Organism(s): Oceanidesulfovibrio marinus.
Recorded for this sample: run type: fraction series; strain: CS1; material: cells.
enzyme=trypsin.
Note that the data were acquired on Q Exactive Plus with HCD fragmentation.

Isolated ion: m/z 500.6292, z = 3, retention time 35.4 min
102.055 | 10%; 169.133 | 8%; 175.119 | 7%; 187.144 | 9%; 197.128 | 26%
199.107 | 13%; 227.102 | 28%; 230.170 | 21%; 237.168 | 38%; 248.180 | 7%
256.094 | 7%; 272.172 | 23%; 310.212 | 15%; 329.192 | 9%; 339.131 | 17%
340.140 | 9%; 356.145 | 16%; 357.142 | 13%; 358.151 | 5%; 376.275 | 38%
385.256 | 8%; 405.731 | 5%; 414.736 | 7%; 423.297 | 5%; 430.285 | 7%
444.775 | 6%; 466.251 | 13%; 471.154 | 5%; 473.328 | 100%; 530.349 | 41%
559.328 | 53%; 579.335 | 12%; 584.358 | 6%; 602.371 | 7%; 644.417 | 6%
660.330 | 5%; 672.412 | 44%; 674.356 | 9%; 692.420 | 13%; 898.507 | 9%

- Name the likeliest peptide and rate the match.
  [TMT6plex]-SIELPEEPK[TMT6plex] (prob. 99%)

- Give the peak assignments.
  [(102.055, "imm(E)"), (199.107, "internal-PE-CO"), (227.102, "internal-PE"), (230.170, "cleaved tag"), (237.168, "y2 2+"), (356.145, "internal-PEE"), (376.275, "y1"), (405.731, "y5-H2O 2+"), (414.736, "y5 2+"), (430.285, "b2"), (473.328, "y2"), (559.328, "b3"), (584.358, "y3-H2O"), (602.371, "y3"), (644.417, "a4"), (672.412, "b4"), (898.507, "b6")]

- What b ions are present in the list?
  b2, b3, b4 and b6.

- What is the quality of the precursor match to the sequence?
  Computed m/z 500.6289, giving +0.6 ppm error.

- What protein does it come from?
  DNA 3'-5' helicase (DQK91_12975, A0A6P1ZIV5), residues 256 to 264 (other genes whose proteins hold it: 1).